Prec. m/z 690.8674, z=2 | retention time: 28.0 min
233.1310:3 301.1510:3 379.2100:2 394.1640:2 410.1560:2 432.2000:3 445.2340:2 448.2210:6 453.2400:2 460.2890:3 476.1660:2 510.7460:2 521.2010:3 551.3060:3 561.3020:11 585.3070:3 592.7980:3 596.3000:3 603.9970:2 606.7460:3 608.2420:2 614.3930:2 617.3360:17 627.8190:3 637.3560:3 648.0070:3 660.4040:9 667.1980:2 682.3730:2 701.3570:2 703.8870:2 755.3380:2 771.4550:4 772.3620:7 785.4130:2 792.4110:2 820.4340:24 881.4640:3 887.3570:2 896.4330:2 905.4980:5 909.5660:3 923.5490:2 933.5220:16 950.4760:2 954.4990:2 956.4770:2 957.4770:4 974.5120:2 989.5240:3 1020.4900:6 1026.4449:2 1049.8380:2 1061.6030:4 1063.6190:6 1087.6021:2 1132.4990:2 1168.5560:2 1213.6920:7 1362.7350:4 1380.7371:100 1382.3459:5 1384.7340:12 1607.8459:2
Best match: FGDKLC[Carbamidomethyl]TVATLR, 0.99
Elemental formula: C60H101N17O18S | Monoisotopic mass: 1379.7231 Da | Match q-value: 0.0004 | Neutral mass: 1379.720 Da | Peptide ends: one end was not made by the enzyme | Residues the ladder does not order: G2-D3, T7-V8, A9-R12
Fragment matches: int. GDK 301.1510, b4 448.2210, y4 460.2890, b5 561.3020, y11++ 617.3360, y6 660.4040, y7 820.4340, y8 933.5220, y9 1061.6030, p 1380.7371

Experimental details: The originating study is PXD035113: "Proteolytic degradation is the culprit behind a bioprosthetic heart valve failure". The biological material was derived from Homo sapiens. For digestion, trypsin was used. Instrument of acquisition: maXis.